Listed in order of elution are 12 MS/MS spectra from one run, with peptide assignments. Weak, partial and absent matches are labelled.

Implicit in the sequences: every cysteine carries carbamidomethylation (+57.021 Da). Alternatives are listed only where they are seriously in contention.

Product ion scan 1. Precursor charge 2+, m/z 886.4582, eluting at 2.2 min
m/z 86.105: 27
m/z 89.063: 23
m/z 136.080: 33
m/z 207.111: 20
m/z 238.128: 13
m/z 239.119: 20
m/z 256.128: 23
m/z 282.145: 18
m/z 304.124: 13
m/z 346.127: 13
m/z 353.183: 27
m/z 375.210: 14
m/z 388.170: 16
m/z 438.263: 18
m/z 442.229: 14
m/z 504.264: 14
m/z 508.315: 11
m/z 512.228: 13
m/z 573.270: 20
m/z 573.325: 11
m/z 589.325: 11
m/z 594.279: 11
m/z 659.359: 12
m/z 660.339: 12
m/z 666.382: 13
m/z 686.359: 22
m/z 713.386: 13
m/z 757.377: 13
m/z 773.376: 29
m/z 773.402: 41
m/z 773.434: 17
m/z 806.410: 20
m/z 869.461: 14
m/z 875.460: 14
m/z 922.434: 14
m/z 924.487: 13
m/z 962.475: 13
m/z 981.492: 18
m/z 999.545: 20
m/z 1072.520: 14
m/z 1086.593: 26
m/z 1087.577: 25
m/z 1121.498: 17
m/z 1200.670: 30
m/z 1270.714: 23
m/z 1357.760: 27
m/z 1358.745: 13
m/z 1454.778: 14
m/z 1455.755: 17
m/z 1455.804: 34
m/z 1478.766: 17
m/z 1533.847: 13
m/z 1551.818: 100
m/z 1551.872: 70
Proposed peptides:
* GYPPSALSLLPQLMER 0.90
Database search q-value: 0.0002
Species: Helicobacter pylori
Ions assigned:
773.402  y6
1086.593  y9
1270.714  y11
1357.760  y12
1454.778  y13
1551.872  y14
573.270  b6
686.359  b7
773.376  b8
999.545  b10
869.461  y7-NH3
1533.847  y14-H2O
256.128  PSA internal
282.145  PPS internal
353.183  PPSA internal

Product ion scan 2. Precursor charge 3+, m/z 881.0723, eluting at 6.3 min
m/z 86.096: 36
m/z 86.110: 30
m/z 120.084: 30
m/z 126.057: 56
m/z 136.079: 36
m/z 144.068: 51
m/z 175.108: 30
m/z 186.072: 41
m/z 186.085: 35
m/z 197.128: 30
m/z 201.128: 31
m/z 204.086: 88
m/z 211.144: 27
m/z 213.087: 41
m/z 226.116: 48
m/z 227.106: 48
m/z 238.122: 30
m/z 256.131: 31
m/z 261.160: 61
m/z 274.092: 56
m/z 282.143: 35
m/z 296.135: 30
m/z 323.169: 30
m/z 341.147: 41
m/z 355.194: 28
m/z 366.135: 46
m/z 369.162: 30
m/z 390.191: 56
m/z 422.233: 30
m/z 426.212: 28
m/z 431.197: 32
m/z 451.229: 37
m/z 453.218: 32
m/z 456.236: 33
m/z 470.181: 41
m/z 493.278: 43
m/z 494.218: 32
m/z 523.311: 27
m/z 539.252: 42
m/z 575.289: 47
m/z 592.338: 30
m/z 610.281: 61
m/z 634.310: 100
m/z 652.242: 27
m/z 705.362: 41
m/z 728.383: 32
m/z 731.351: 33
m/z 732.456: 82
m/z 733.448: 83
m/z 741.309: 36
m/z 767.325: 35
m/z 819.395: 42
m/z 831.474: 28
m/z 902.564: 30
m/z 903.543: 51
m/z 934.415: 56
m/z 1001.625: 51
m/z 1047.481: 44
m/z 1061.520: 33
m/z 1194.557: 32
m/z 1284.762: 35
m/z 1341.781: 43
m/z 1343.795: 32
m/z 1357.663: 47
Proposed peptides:
* AQNDDKLTIDFEGFIDNAPFEGGK 0.90
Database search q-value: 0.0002
Species: Helicobacter pylori
Ions assigned:
261.160  y3
390.191  y4
634.310  y6
705.362  y7
819.395  y8
934.415  y9
1047.481  y10
1194.557  y11
296.135  b3-H2O
86.096  imm L/I

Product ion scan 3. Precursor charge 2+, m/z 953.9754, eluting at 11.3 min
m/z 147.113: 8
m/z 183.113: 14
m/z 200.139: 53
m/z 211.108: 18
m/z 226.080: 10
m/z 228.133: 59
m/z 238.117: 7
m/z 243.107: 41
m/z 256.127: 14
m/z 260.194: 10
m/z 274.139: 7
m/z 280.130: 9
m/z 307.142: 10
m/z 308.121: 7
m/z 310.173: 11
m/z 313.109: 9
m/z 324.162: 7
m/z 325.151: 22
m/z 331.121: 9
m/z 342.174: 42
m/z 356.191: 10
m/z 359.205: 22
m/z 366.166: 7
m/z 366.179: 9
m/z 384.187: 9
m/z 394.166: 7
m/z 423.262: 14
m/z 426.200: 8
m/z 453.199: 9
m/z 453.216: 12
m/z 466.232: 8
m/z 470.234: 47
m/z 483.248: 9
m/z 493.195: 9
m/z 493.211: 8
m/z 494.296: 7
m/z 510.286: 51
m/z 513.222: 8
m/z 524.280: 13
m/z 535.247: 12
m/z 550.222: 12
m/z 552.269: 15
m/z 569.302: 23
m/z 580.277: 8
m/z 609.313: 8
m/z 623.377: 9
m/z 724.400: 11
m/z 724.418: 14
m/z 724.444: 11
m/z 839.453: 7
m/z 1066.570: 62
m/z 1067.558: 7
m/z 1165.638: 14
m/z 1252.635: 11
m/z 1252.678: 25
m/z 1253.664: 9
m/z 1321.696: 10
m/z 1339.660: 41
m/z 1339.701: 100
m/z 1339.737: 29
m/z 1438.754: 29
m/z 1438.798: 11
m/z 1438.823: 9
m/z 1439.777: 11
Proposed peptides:
* (pyro)-QNSPTGVQNYLLDAIYK 0.90
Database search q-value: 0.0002
Species: Helicobacter pylori
Ions assigned:
147.113  y1
310.173  y2
423.262  y3
494.296  y4
609.313  y5
1339.737  y11
226.080  b2
313.109  b3
1321.696  y11-H2O
493.211  b5-H2O
550.222  b6-H2O

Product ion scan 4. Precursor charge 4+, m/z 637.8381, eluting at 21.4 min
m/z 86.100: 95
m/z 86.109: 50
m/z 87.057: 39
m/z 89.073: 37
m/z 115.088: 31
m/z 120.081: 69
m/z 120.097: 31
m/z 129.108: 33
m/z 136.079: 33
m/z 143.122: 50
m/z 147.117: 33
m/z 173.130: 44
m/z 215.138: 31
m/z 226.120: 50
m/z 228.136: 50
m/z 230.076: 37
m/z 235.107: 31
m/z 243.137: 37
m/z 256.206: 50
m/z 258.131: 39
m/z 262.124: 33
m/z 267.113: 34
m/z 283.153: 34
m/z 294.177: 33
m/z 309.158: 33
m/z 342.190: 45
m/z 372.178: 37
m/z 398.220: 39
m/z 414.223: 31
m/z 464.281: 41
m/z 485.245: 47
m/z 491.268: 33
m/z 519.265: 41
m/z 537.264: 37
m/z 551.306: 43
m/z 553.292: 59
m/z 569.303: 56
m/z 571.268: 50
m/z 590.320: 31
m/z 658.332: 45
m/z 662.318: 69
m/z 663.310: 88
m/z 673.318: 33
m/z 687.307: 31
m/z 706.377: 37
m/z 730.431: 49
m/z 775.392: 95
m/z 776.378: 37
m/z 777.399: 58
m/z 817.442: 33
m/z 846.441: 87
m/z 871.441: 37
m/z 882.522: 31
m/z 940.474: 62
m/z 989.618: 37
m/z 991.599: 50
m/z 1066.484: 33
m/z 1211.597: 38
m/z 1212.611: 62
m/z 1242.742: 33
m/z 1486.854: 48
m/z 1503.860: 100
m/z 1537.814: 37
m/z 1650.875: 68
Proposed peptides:
* GSLNINVSLPQTLSLAYAHQFFK 0.90
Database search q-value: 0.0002
Ions assigned:
294.177  y2
569.303  y4
706.377  y5
777.399  y6
940.474  y7
1211.597  y10
1650.875  y14
372.178  b4
120.081  imm F

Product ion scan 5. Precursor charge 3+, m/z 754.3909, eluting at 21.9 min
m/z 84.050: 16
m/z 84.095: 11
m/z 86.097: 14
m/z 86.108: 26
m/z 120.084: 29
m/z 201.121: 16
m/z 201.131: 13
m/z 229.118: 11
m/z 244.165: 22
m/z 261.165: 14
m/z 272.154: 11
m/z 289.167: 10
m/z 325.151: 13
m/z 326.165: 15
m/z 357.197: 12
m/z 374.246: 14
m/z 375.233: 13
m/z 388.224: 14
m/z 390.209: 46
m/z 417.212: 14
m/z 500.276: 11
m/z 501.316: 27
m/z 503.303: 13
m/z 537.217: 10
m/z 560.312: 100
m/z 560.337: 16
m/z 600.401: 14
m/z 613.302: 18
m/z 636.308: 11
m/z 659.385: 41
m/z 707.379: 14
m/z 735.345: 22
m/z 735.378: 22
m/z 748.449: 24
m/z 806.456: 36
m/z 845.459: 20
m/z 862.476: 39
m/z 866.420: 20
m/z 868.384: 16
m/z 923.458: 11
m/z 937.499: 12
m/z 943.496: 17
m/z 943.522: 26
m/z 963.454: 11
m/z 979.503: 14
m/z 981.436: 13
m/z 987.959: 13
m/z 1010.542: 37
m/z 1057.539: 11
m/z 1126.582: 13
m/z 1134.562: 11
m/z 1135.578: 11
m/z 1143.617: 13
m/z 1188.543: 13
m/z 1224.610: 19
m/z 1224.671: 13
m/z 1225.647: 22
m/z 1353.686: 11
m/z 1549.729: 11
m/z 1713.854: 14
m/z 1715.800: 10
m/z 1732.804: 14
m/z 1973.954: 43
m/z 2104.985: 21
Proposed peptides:
* EVNPDIIKDEVFDFVIVNR 0.90
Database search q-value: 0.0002
Ions assigned:
289.167  y2
388.224  y3
501.316  y4
862.476  y7
229.118  b2
937.499  b16^2
845.459  y7-NH3
325.151  b3-H2O
1135.578  b10-H2O
201.121  a2
86.097  imm L/I
120.084  imm F

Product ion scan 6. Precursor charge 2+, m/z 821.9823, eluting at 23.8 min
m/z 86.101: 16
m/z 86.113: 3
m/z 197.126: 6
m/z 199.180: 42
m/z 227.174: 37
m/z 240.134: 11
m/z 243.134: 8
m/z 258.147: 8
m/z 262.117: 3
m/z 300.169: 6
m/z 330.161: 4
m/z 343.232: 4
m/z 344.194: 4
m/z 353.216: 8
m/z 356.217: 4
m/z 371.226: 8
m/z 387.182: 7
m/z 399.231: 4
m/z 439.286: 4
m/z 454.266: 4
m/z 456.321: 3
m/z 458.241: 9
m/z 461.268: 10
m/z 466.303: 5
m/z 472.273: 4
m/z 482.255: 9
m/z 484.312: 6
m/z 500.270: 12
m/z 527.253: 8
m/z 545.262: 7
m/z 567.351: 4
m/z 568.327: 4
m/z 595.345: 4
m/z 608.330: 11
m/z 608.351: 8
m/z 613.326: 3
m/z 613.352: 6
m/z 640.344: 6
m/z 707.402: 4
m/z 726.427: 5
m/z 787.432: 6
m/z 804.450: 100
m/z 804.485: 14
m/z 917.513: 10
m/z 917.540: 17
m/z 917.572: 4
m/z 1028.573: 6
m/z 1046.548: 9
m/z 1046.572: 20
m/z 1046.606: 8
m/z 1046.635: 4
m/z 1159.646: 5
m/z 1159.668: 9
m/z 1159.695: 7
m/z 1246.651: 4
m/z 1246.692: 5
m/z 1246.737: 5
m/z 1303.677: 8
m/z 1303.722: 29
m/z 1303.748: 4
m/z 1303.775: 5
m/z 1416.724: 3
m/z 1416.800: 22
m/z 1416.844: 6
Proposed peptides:
* LIIGSLEIPVFNSIK 0.99
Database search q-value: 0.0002
Species: Helicobacter pylori
Ions assigned:
461.268  y4
608.330  y5
707.402  y6
804.450  y7
917.540  y8
1046.572  y9
1159.668  y10
1246.692  y11
1303.722  y12
1416.800  y13
227.174  b2
484.312  b5
726.427  b7
787.432  y7-NH3
1028.573  y9-H2O
466.303  b5-H2O
199.180  a2
197.126  PV internal
262.117  FN internal
330.161  SLE internal
344.194  PVF internal
356.217  LEI internal
371.226  IIGS internal
387.182  GSLE internal

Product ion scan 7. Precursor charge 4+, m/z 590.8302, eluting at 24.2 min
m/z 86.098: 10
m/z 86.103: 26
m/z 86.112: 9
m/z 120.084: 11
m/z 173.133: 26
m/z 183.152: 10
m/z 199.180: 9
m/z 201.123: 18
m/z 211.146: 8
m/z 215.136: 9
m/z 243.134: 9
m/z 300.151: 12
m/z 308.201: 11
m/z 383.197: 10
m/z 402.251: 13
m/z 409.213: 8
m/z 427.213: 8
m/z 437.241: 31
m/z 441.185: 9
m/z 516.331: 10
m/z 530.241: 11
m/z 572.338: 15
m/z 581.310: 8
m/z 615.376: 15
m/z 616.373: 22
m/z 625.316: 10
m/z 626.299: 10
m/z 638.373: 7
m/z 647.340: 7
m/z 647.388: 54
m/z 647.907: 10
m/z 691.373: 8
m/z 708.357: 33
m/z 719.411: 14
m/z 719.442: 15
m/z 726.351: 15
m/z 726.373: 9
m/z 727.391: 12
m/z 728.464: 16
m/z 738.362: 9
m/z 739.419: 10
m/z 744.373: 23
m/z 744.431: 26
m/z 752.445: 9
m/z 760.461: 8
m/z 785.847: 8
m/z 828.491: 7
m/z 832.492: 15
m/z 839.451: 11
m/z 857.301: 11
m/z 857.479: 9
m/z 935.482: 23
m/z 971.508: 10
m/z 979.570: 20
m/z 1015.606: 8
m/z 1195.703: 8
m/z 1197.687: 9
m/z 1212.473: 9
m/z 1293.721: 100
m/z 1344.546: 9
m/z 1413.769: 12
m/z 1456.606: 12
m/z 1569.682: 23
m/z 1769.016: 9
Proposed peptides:
* ADIETLTIPIPPLEIQQEIVK 0.90
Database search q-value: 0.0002
Ions assigned:
616.373  y5
744.431  y6
1293.721  y11
752.445  y13^2
300.151  b3
530.241  b5
744.373  b7
727.391  y6-NH3
638.373  y11-H2O^2
625.316  b6-H2O
726.373  b7-H2O
839.451  b8-H2O
86.098  imm L/I

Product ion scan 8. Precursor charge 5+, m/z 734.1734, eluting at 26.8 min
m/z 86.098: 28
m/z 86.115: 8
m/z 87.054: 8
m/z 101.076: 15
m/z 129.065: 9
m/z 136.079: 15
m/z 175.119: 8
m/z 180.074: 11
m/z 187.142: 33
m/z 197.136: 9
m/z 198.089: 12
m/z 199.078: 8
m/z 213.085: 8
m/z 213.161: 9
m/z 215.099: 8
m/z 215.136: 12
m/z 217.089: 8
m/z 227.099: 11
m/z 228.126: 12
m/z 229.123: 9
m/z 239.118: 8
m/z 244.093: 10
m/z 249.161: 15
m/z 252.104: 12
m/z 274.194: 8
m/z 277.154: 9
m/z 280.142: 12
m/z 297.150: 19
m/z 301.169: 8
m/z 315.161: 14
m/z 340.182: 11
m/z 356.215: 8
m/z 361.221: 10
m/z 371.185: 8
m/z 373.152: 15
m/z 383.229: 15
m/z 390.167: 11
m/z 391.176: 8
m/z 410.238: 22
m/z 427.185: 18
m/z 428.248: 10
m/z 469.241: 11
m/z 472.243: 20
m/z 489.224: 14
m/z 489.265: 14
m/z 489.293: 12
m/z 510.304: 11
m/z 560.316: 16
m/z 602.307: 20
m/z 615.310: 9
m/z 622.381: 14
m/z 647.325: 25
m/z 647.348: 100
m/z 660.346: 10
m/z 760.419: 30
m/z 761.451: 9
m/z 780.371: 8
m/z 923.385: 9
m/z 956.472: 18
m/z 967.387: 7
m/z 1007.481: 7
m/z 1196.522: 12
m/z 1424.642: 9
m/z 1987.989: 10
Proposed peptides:
* QSVIVLPEYVINPFFHHNMGLDLNEISAQSVR 0.60
Ions assigned:
175.119  y1
361.221  y3
560.316  y5
647.348  y6
760.419  y7
315.161  b3
428.248  b4
198.089  b2-H2O
297.150  b3-H2O
410.238  b4-H2O
390.167  PEY internal
86.098  imm L/I

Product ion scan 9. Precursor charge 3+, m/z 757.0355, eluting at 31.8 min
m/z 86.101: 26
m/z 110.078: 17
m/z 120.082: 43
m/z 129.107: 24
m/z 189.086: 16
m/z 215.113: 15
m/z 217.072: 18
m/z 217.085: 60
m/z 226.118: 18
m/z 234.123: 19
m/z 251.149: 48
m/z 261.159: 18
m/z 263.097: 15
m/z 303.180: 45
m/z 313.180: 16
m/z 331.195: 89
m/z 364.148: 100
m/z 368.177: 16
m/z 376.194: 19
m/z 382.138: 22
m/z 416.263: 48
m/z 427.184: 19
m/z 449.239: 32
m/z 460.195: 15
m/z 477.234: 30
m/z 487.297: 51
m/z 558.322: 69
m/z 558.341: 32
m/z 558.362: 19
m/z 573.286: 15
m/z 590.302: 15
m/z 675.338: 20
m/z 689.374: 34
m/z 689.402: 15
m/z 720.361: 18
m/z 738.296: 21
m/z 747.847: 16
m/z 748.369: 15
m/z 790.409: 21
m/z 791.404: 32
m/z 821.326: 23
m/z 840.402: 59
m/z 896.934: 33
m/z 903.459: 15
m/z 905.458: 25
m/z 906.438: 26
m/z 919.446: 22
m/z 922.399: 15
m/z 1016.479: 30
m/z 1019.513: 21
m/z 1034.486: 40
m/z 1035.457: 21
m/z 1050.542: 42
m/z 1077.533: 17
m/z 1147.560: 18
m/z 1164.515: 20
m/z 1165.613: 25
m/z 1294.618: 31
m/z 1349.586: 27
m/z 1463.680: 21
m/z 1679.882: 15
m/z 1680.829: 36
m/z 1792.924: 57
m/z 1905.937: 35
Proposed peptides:
* TDFILGQSLEDFLDKTDPSK 0.90
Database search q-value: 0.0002
Species: Helicobacter pylori
Ions assigned:
331.195  y3
790.409  y7
1050.542  y9
1294.618  y11
840.402  y15^2
1792.924  y16
896.934  y16^2
217.085  b2
364.148  b3
477.234  b4
1147.560  y10-H2O
903.459  b16-H2O^2
189.086  a2
449.239  a4
120.082  imm F

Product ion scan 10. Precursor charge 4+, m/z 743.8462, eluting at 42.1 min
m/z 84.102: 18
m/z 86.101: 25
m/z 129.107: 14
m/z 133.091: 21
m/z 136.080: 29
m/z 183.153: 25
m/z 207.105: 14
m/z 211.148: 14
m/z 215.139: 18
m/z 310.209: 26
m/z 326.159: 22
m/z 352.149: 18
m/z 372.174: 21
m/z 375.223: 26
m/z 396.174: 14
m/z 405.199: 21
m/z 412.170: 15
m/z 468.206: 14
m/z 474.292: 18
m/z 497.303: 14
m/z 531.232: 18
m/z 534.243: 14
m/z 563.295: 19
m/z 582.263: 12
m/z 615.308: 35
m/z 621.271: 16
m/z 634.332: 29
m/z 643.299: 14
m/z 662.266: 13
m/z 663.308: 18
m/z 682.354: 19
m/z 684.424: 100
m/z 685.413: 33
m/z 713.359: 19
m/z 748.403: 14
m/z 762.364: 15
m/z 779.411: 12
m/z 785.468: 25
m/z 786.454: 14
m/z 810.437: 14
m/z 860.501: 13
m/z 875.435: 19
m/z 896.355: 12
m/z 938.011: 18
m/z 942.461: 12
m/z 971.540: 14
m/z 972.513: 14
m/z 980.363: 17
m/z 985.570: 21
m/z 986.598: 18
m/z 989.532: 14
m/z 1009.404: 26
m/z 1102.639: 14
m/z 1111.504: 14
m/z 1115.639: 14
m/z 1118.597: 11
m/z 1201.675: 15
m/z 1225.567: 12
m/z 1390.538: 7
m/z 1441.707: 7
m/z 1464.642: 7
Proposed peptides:
* EGSFYTPSFITSYMCSESITPIVLDK 0.60
Ions assigned:
375.223  y3
474.292  y4
684.424  y6
785.468  y7
1201.675  y11
1111.504  b10-H2O

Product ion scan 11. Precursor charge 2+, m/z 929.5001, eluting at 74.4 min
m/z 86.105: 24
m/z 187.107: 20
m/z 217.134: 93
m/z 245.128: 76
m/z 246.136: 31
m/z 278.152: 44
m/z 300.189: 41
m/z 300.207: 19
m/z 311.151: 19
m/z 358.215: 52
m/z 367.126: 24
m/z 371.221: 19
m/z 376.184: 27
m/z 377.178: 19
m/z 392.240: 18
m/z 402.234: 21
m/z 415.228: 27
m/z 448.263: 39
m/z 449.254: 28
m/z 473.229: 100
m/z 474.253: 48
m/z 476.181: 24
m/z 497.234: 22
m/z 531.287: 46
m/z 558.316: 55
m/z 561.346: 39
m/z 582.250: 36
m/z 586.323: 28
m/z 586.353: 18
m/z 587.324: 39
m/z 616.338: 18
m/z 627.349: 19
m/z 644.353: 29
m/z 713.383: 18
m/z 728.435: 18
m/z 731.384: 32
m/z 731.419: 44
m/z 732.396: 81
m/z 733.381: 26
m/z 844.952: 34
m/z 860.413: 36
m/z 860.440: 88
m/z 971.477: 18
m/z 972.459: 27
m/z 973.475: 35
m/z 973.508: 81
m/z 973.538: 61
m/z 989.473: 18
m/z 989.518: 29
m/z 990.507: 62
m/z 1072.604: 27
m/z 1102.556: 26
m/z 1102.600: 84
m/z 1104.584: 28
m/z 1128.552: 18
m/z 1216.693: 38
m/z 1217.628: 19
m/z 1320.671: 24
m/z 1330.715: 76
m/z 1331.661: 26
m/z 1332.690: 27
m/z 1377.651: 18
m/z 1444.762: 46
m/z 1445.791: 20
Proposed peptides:
* GLPFLDLIQEGNIGLMK 0.98
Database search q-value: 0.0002
Species: Helicobacter pylori
Ions assigned:
278.152  y2
448.263  y4
561.346  y5
732.396  y7
989.518  y9
1102.600  y10
1330.715  y12
415.228  b4
713.383  y13-H2O^2

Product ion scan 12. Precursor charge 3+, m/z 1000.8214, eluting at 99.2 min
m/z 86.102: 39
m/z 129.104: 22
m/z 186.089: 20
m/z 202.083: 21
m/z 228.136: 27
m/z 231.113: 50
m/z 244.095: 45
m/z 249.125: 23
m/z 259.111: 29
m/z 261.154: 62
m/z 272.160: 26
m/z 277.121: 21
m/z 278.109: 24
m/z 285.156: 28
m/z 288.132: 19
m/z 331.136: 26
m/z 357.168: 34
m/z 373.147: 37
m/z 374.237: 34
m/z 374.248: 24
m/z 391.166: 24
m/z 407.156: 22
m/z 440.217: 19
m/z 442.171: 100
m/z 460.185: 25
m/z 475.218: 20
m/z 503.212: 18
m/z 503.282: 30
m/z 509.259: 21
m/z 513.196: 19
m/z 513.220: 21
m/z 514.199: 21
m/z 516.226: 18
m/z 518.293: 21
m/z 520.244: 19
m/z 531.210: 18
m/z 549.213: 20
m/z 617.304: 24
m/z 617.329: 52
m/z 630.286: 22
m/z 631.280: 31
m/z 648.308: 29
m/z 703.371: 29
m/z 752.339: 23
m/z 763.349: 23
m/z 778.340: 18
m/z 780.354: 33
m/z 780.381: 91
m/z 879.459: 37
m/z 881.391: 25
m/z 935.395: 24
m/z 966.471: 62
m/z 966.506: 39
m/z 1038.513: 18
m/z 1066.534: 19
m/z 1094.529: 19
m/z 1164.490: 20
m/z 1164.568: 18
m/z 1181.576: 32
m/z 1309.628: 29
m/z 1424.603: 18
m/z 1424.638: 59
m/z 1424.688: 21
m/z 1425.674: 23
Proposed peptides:
* EFNSAVFTGLVQGIIDQSQSVYNELNK 0.99
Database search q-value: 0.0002
Species: Helicobacter pylori
Ions assigned:
261.154  y2
374.237  y3
503.282  y4
617.329  y5
780.381  y6
879.459  y7
966.506  y8
1094.529  y9
1181.576  y10
1309.628  y11
1424.688  y12
277.121  b2
391.166  b3
648.308  b6
1066.534  b10
129.104  y1-H2O
763.349  y6-NH3
1164.568  y10-NH3
259.111  b2-H2O
373.147  b3-H2O
460.185  b4-H2O
531.210  b5-H2O
630.286  b6-H2O
631.280  b6-NH3
778.340  b7-NH3
249.125  a2
186.089  QG internal
202.083  NS internal
228.136  VQ internal
244.095  DQ internal
272.160  TGL internal
285.156  VQG internal
407.156  YNE internal
520.244  YNEL internal

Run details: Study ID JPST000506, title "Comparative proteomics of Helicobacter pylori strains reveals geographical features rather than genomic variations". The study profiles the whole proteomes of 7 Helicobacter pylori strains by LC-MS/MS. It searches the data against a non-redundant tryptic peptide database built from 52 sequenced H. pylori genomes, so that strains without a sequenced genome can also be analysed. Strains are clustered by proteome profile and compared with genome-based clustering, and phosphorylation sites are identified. The protein sample was treated with trypsin for digestion.